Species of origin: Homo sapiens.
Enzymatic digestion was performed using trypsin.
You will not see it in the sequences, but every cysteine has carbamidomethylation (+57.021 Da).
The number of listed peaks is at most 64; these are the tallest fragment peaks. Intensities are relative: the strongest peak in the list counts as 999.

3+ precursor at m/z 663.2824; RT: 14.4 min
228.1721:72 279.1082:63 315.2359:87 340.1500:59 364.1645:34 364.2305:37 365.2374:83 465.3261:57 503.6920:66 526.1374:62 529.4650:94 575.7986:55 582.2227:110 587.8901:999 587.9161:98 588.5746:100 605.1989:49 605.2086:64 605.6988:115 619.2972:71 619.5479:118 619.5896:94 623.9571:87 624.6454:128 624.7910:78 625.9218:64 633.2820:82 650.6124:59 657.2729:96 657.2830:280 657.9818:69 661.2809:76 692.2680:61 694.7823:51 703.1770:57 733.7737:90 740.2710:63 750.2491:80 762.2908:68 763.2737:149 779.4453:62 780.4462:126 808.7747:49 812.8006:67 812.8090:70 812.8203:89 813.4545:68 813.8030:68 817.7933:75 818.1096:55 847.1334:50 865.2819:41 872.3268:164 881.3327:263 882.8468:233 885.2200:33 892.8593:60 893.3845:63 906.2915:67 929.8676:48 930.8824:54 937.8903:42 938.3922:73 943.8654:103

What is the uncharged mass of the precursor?
That works out to 1986.825 Da: (m/z − 1.00728) × 3.

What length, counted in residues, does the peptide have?
It has 16 residues.

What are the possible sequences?
IIHTGEKPY[Phospho]ECSECGK
Confidence: near certain

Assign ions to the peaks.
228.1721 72 unknown
279.1082 63 unknown
315.2359 87 unknown
340.1500 59 unknown
364.1645 34 y3
364.2305 37 b3
365.2374 83 unknown
465.3261 57 unknown
503.6920 66 unknown
526.1374 62 unknown
529.4650 94 unknown
575.7986 55 unknown
582.2227 110 unknown
587.8901 999 y14^3+
587.9161 98 unknown
588.5746 100 unknown
605.1989 49 y9^2+
605.2086 64 unknown
605.6988 115 unknown
619.2972 71 unknown
619.5479 118 unknown
619.5896 94 unknown
623.9571 87 unknown
624.6454 128 unknown
624.7910 78 b10^2+
625.9218 64 unknown
633.2820 82 unknown
650.6124 59 unknown
657.2729 96 p-H2O^3+
657.2830 280 unknown
657.9818 69 unknown
661.2809 76 unknown
692.2680 61 unknown
694.7823 51 unknown
703.1770 57 unknown
733.7737 90 y11^2+
740.2710 63 y6
750.2491 80 unknown
762.2908 68 y12^2+
763.2737 149 unknown
779.4453 62 b7
780.4462 126 unknown
808.7747 49 unknown
812.8006 67 y13^2+
812.8090 70 unknown
812.8203 89 unknown
813.4545 68 unknown
813.8030 68 unknown
817.7933 75 unknown
818.1096 55 unknown
847.1334 50 unknown
865.2819 41 unknown
872.3268 164 y14-H2O^2+
881.3327 263 y14^2+
882.8468 233 unknown
885.2200 33 unknown
892.8593 60 b14^2+
893.3845 63 unknown
906.2915 67 unknown
929.8676 48 unknown
930.8824 54 unknown
937.8903 42 y15^2+
938.3922 73 y15^2+ M+1
943.8654 103 unknown